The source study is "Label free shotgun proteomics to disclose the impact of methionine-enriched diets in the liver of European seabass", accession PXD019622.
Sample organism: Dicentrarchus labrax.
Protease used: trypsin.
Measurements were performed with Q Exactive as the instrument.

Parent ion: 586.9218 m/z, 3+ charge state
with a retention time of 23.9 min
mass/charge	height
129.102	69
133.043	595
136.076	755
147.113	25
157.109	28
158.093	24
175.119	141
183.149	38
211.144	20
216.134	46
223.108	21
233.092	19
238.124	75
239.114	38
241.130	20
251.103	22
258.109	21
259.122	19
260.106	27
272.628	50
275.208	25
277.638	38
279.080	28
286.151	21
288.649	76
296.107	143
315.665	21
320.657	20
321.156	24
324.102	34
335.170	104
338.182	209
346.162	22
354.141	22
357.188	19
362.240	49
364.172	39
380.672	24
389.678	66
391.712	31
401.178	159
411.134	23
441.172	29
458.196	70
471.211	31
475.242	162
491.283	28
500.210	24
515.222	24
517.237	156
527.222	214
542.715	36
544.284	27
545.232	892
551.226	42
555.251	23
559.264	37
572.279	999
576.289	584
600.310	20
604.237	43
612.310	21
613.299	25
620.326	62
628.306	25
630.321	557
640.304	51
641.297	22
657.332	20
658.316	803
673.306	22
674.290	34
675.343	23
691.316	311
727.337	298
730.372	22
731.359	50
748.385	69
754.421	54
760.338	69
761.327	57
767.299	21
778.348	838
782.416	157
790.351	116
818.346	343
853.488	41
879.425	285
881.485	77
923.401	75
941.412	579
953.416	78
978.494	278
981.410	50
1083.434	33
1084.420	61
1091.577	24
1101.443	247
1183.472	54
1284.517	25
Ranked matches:
* REDGSIC(+57.02)YSDTHYR - 99%
PTMs: carbamidomethylation on C7
Elemental formula: C72H107N23O27S
Mass error: +0.5 ppm
Intensity explained: 73%
Bonds covered: 12 of 13
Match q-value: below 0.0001
Protein match: alcohol dehydrogenase (NADP(+)) (akr1a1a, A0A8P4KB92)
Protein positions: 131-144
Assignments: imm. C(cam) at 133.04; imm. Y at 136.08; y1-H2O at 157.11; y1-NH3 at 158.09; y1 at 175.12; int. YS-CO at 223.11; int. YS-H2O at 233.09; y3(2+) at 238.12; int. TH at 239.11; int. YS at 251.10; b2 at 286.15; y4(2+) at 288.65; int. C(+57.02)Y-CO at 296.11; b6-H2O(2+) at 320.66; y2-NH3 at 321.16; int. C(+57.02)Y at 324.10; y2 at 338.18; y5(2+) at 346.16; int. DTH at 354.14; y6-H2O(2+) at 380.67; y6(2+) at 389.68; b3 at 401.18; int. C(+57.02)YS at 411.13; b4-NH3 at 441.17; b4 at 458.20; y7(2+) at 471.21; y3 at 475.24; a5 at 517.24; b5-H2O at 527.22; y8-NH3(2+) at 542.72; b5 at 545.23; y8(2+) at 551.23; y4-NH3 at 559.26; y4 at 576.29; a6 at 630.32; b6-H2O at 640.30; b6 at 658.32; y5-H2O at 673.31; y5-NH3 at 674.29; y5 at 691.32; y6-H2O at 760.34; y6-NH3 at 761.33; y6 at 778.35; a7 at 790.35; b7 at 818.35; y7-H2O at 923.40; y7 at 941.41; a8 at 953.42; b8 at 981.41; y8-H2O at 1083.43; y8-NH3 at 1084.42; y8 at 1101.44; b10 at 1183.47; b11 at 1284.52
Probably mixed in: REATNPLVMQEESKK, charge 3, m/z 587.31; its peaks: y1 at 147.11; y2 at 275.21; b3 at 357.19; y3 at 362.24; y4 at 491.28; b5 at 572.28; y5 at 620.33; y6 at 748.39; b7 at 782.42; y7 at 879.43; b8 at 881.49; y8 at 978.49; y9 at 1091.58